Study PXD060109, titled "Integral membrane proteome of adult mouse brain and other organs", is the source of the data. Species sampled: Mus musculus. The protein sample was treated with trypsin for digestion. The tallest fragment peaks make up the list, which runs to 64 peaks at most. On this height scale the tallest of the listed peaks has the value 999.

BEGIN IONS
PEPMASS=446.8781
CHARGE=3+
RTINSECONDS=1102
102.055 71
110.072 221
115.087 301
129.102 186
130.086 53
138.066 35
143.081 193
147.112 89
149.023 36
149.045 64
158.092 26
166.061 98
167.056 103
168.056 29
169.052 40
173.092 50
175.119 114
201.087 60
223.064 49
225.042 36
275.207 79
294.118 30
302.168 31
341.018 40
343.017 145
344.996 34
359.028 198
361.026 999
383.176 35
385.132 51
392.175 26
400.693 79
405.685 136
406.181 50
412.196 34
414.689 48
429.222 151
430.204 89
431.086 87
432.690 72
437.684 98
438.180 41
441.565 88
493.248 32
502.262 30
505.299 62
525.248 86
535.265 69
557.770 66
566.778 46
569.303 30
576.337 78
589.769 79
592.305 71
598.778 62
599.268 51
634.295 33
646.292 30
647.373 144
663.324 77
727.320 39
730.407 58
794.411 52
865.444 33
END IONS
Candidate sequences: {"AAES(fo)SAM(ox)AATEKK": "45%", "AAESS(fo)AM(ox)AATEKK": "45%"}
Protein: NADH dehydrogenase [ubiquinone] 1 alpha subcomplex subunit 7 (Ndufa7, Q9Z1P6)
Residues: 81-93
Organism: Mus musculus
Marked peaks, taking the likeliest candidate: E immonium = 102.055, a2 = 115.087, y1-H2O = 129.102, y1-NH3 = 130.086, b2 = 143.081, y1 = 147.112, y2 = 275.207, y4 = 505.299, y10-H2O(2+) = 525.248, y11-CH4SO(2+) = 566.778, y5 = 576.337, y11-H2O(2+) = 589.769, y11(2+) = 598.778, y12(2+) = 634.295, y6 = 647.373, y7-CH4SO = 730.407, y7 = 794.411, y8 = 865.444